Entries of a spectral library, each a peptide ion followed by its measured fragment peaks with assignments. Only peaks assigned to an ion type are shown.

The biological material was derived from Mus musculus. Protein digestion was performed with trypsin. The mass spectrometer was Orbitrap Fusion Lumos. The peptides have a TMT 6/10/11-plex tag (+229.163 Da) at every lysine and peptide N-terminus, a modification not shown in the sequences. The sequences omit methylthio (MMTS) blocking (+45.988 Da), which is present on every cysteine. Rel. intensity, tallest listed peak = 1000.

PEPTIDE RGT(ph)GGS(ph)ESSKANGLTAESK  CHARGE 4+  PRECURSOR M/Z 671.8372
230.170; 531 [tag ion]
263.668; 488 [b(3)-H3PO4^2+]
312.657; 182 [b(3)^2+]
369.678; 192 [b(5)^2+]
376.276; 512 [y(1)]
404.189; 285 [b(6)-H3PO4^2+]
463.308; 1000 [y(2)]
468.710; 230 [b(7)-H3PO4^2+]
574.341; 114 [y(3)-H2O]
592.350; 794 [y(3)]
647.341; 493 [p-H3PO4^4+]
663.388; 734 [y(4)]
667.584; 110 [p-NH3^4+]
764.435; 705 [y(5)]
825.974; 124 [y(12)^2+]
826.471; 178 [y(12)^2+ iso1]
934.540; 436 [y(7)]
Match probability: 99%